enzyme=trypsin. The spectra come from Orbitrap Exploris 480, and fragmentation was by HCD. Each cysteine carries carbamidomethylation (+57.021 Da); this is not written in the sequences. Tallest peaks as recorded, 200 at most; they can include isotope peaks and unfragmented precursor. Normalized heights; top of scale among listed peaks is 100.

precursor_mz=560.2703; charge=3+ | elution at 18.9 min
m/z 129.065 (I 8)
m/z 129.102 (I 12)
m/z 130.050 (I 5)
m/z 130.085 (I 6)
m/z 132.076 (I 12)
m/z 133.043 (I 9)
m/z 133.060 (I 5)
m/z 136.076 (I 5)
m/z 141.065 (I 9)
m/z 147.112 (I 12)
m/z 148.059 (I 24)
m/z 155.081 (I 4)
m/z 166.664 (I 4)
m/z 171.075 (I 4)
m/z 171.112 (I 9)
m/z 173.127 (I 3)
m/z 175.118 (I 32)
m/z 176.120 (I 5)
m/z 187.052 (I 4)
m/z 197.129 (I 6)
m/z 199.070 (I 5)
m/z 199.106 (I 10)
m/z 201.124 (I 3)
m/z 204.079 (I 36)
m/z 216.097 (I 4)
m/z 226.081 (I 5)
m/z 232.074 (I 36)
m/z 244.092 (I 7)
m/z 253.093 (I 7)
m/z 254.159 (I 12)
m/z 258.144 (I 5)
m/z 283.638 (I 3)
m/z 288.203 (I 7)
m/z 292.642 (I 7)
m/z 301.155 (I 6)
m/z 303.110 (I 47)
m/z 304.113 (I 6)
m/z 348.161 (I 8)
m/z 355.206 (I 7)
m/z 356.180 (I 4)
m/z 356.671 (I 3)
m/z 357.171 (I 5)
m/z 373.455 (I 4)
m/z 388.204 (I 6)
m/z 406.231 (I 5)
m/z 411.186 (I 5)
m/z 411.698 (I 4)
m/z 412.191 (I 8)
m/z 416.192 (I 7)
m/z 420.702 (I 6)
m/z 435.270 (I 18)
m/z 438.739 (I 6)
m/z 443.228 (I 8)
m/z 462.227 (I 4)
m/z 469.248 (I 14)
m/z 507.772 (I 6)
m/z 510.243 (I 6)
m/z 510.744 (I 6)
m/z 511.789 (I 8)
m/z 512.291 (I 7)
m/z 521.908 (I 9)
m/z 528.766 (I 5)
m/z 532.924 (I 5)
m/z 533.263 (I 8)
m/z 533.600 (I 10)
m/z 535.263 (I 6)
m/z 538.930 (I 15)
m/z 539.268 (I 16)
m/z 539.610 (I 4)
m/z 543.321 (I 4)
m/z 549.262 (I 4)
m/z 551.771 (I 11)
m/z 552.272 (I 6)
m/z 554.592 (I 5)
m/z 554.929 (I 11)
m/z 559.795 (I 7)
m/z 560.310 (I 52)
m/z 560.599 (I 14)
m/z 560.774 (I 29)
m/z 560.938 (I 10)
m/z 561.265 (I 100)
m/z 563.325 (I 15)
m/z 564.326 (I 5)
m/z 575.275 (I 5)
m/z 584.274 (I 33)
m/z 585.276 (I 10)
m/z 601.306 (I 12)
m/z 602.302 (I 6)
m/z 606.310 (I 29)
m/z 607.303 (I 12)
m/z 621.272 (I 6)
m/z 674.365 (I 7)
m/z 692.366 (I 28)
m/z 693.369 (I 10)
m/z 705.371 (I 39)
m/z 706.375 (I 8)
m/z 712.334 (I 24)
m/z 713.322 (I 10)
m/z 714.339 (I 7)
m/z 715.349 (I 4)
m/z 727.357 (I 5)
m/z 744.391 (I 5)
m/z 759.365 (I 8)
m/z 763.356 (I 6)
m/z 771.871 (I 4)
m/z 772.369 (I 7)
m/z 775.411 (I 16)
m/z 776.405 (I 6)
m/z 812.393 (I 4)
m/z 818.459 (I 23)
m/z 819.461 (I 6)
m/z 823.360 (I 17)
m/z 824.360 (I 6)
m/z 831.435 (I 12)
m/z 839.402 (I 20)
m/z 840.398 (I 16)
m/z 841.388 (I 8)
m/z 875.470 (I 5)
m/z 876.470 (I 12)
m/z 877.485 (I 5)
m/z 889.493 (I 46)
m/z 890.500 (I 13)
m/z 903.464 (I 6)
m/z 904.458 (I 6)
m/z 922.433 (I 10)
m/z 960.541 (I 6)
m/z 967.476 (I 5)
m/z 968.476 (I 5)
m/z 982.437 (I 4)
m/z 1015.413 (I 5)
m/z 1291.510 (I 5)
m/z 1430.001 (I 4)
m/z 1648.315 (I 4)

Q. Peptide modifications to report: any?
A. Yes, the following: oxidation on M8.

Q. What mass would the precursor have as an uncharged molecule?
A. The expression (m/z − 1.00728) × 3 evaluates to 1677.789 Da.

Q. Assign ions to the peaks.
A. 175.118 y1+, 176.120 y1+ isotope, 254.159 b2+, 283.638 b5-H2O++, 288.203 y2+, 292.642 b5++, 348.161 b6-NH3++, 355.206 b3+, 356.671 b6++, 411.698 b7-H2O++, 412.191 b7-NH3++, 420.702 b7++, 435.270 y3+, 469.248 b4+, 539.268 y8-H2O++, 554.592 parent-NH3+++, 563.325 y4+, 564.326 y4+ isotope, 584.274 b5+, 585.276 b5+ isotope, 674.365 y5-H2O+, 692.366 y5+, 693.369 y5+ isotope, 712.334 b6+, 713.322 y11++, 775.411 y6-CH4SO+, 823.360 b7-NH3+, 824.360 b7-NH3+ isotope, 839.402 y6+, 840.398 y6+ isotope, 903.464 y7-CH4SO+, 967.476 y7+, 968.476 y7+ isotope

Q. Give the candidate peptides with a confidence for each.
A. RPTNDQQM[Oxidation]EQFIR
Posterior probability: 0.99

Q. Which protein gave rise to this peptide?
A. Arf-GAP domain-containing protein (smap-1, O18181), residues 107 to 119.

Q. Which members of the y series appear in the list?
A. y1, y2, y3, y4, y5, y6, y7 and y11.

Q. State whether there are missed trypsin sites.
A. No.

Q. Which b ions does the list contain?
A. b2, b3, b4, b5, b6 and b7.